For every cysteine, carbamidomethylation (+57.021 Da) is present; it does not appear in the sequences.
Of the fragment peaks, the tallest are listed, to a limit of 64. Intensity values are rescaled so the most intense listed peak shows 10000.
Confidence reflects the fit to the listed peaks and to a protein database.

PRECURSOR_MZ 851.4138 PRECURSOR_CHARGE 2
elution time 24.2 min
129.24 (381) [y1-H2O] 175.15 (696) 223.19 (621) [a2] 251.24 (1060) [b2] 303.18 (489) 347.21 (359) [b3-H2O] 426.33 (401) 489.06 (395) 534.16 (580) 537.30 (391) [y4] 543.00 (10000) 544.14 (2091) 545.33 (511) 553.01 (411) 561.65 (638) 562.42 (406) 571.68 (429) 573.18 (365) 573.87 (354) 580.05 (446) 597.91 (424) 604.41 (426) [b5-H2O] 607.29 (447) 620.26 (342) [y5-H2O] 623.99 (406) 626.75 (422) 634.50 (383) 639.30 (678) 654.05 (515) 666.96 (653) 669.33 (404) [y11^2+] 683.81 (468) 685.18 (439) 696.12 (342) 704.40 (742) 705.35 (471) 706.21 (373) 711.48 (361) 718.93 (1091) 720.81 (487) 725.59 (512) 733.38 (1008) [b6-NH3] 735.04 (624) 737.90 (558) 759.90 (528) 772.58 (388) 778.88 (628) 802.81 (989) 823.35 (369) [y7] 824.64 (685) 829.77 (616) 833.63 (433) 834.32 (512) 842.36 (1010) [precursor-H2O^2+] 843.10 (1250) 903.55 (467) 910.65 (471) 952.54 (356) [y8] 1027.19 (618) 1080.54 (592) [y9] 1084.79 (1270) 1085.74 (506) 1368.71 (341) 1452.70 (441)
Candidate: HLNKEQEANTENFK (99%)
PTMs: none
Formula: C72H112N22O26
Explained intensity: 16%
Bonds covered: 6 of 13

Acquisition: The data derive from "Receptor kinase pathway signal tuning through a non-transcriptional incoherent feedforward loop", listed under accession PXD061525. The specimen is from Arabidopsis thaliana. The sample: treatment: mock; material: seedlings; time: 2 h treatment; extract: anti-GFP immunoprecipitate, MAKR5 gel band 60-100 kDa. Protease: trypsin. The mass spectrometer used for acquisition was Orbitrap Fusion. Low-resolution MS/MS; allow 0.5 m/z on fragment masses.